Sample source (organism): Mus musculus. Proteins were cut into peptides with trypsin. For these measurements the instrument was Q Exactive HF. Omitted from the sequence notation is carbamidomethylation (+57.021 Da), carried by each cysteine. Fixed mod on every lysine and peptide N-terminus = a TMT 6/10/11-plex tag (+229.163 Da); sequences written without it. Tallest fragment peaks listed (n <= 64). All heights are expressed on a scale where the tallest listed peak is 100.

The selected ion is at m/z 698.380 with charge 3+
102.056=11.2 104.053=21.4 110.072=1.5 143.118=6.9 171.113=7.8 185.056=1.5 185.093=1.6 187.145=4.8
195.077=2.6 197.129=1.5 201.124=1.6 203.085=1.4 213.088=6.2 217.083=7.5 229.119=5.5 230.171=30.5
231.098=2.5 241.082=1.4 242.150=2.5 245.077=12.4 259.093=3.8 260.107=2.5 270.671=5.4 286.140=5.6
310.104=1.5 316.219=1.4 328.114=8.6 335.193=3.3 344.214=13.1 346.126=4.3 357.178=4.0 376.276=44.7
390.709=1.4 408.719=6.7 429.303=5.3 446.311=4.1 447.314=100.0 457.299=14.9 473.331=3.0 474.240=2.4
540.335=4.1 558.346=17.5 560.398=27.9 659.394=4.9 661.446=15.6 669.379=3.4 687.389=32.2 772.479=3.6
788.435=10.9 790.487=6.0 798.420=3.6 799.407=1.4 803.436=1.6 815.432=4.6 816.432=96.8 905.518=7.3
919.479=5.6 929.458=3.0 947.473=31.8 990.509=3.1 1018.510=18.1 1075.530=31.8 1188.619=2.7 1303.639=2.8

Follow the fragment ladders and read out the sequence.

Precursor m/z 698.380, charge 3+, neutral mass 2092.118 Da.

For the y series, read from the C-terminus and start from water plus a proton (19.018):
y1 376.276: +357.258 = K(+229.16)
y2 447.314: +71.038 = A
y3 560.398: +113.084 = L/I
y4 661.446: +101.048 = T
y5 790.487: +129.041 = E
y6 905.518: +115.031 = D
Remainder from the last y ion to MH+: 1187.61 = unidentified residues

b ladder as read from the N-terminus, with a proton (1.007) as the base:
b1 344.214: +343.207 = N with the terminal +229.16
b2 457.299: +113.085 = L/I
b3 558.346: +101.047 = T
b4 687.389: +129.043 = E
b5 816.432: +129.043 = E
b6 947.473: +131.041 = M
b7 1018.510: +71.037 = A
b8 1075.530: +57.020 = G
b9 1188.619: +113.089 = L/I
b10 1303.639: +115.020 = D

Matched to NLTEEMAGLDETIAK, 2092.113 Da calc. The ladders do not distinguish L from I.

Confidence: 0.99
What each peak is: 102.056 is imm(E), 104.053 is imm(M), 143.118 is int GL-CO, 171.113 is int GL, 201.124 is int LD-CO, 203.085 is int MA, 213.088 is int TE-H2O, 217.083 is int DE-CO, 229.119 is int LD, 230.171 is cleaved tag, 231.098 is int TE, 241.082 is int EE-H2O, 242.150 is int AGL, 245.077 is int DE, 259.093 is int EE, 260.107 is int MAG, 286.140 is int GLD, 316.219 is a1, 328.114 is int DET-H2O, 344.214 is b1, 346.126 is int DET, 357.178 is int AGLD, 376.276 is y1, 429.303 is a2, 447.314 is y2, 457.299 is b2, 540.335 is b3-H2O, 558.346 is b3, 560.398 is y3, 659.394 is a4, 661.446 is y4, 669.379 is b4-H2O, 687.389 is b4, 772.479 is y5-H2O, 788.435 is a5, 790.487 is y5, 798.420 is b5-H2O, 799.407 is b5-NH3, 816.432 is b5, 905.518 is y6, 919.479 is a6, 929.458 is b6-H2O, 947.473 is b6, 990.509 is a7, 1018.510 is b7, 1075.530 is b8, 1188.619 is b9, 1303.639 is b10